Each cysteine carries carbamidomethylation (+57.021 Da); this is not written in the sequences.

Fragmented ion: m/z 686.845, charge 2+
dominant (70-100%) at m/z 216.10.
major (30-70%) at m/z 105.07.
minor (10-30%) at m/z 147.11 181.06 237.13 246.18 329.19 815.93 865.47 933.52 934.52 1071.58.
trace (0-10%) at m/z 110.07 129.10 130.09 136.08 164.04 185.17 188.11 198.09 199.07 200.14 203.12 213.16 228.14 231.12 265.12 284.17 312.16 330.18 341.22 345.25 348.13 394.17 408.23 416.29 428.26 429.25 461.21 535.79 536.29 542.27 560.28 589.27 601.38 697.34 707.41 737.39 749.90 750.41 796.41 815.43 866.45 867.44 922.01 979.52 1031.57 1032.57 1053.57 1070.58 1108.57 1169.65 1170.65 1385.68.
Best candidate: TYELEDTIGGFK
Confidence: 90%
Calculated monoisotopic mass: 1371.6558 Da; Intensity explained: 15%; Backbone bonds with an ion: 5 of 11; From protein: 16S rRNA (Guanine(966)-N(2))-methyltransferase RsmD (rsmD, A0A1D2KPV4); Residues: 154-165; Protein's organism: Brochothrix thermosphacta; Order not shown by the fragments: T1-Y2, L4-E5, D6-I8, G9-F11
Peak annotations:
mz,ion
147.11,y1
408.23,y4
737.39,y7
979.52,y9
1108.57,y10
265.12,b2
394.17,b3
129.10,y1-H2O
130.09,y1-NH3
237.13,a2
136.08,Imm-Y
Looks chimeric with: SQIVMSELVHPEYQAVVK, 3+, precursor 686.37. Ions: b2 216.10, y2 246.18, b3 329.19, y3 345.25, y4 416.29, y8 933.52, y9 1070.58, y10 1169.65

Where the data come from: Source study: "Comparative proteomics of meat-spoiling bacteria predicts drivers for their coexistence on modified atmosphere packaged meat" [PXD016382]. Protease for the digest: trypsin. The instrument in this experiment was Q Exactive HF-X; ions were fragmented by HCD.